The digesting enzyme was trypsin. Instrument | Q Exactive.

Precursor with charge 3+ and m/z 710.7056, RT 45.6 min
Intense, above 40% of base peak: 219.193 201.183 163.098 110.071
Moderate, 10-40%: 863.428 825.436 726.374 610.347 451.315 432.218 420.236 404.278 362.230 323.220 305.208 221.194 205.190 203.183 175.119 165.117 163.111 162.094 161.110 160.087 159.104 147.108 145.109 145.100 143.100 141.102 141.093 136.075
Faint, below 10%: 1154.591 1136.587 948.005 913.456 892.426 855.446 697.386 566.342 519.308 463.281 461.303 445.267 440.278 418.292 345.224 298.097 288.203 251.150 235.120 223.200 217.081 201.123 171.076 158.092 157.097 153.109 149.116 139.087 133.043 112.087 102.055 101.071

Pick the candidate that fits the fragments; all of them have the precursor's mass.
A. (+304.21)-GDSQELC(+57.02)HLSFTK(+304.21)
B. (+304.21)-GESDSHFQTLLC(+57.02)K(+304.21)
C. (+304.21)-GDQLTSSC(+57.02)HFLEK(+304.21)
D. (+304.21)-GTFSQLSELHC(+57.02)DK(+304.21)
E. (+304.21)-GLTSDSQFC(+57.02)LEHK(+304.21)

D
Count the b and y ions that match: 2 for A, 2 for B, 2 for C, 10 for D and 2 for E.

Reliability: 99%
Peak labels: 101.071 is imm. Q, 102.055 is imm. E, 110.071 is imm. H, 133.043 is imm. C(cam), 362.230 is b1, 432.218 is y4^2, 445.267 is b2-18, 451.315 is y1, 463.281 is b2, 566.342 is y2, 610.347 is b3, 726.374 is y3, 825.436 is b5, 863.428 is y4, 1136.587 is b8-18, 1154.591 is b8